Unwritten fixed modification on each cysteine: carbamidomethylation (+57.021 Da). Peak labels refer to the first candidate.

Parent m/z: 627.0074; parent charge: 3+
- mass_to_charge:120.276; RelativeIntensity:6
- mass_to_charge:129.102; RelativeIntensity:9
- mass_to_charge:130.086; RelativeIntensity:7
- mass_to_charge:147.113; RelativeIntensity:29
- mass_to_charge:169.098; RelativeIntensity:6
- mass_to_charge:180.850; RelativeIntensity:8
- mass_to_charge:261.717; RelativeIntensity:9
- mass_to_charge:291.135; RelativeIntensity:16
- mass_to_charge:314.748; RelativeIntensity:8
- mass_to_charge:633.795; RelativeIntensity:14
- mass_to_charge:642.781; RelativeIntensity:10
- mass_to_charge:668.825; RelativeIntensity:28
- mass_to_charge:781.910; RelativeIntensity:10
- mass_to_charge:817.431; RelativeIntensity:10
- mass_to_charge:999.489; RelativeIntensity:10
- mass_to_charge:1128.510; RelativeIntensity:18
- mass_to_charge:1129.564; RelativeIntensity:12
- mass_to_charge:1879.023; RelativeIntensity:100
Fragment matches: {"y1": 147.113, "b8": 999.489, "b9": 1128.510, "b11(2+)": 668.825, "b13(2+)": 781.910, "b14(2+)": 817.431, "y1-H2O": 129.102, "y1-NH3": 130.086, "precursor": 1879.023}
Putative peptide: DW(diox)RPELGLEHALLAVK
Match confidence: very low, 35%
Measured neutral mass: 1878.000 Da

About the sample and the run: Organisms in this study: Spodoptera frugiperda and Trichoplusia ni. Conditions of this sample: strain: High Five; material: cells; extract: tryptic peptides, high pH reversed-phase prefractionated; method: MaxQuant Andromeda peak list, HCD FTMS. The proteins had been digested by trypsin. Where isotope peaks gave a fragment's charge, it was converted to its singly charged m/z.